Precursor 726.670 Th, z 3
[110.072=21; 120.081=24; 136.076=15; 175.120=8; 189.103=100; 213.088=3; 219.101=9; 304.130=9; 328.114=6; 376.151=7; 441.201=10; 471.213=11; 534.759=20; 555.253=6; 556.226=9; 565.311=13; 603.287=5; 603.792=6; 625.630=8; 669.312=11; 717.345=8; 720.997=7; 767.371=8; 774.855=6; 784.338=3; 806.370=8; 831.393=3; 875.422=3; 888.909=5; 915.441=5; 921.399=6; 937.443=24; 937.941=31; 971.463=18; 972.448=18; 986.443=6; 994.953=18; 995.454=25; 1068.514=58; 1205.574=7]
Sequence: (ac)-FDPDLDLDHPGFSDQVYR
Est. probability: 99%
Molecular formula: C98H136N24O33 | From protein: Tyrosine 3-monooxygenase (TH, P07101) | Residues: 214-231 | Organism: Homo sapiens | Measured neutral mass: 2176.988 Da | Order not shown by the fragments: L7-D8, G11-F12, S13-D14, Q15-Y17
Annotated peaks:
175.120 y1+
565.311 y4+
767.371 y6+
971.463 y8+
1068.514 y9+
534.759 y9++
1205.574 y10+
603.287 y10++
717.345 y12++
774.855 y13++
831.393 y14++
888.909 y15++
937.443 y16++
994.953 y17++
986.443 y17-NH3++
720.997 precursor-NH3+++
213.088 int. DP
328.114 int. DPD
441.201 int. DPDL
669.312 int. PDLDLD
110.072 immonium H
120.081 immonium F
136.076 immonium Y
603.792 y10++ iso1
937.941 y16++ iso1
995.454 y17++ iso1

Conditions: The biological source of the sample is Homo sapiens. Proteins were proteolysed with trypsin. The experiment used HCD for fragmentation.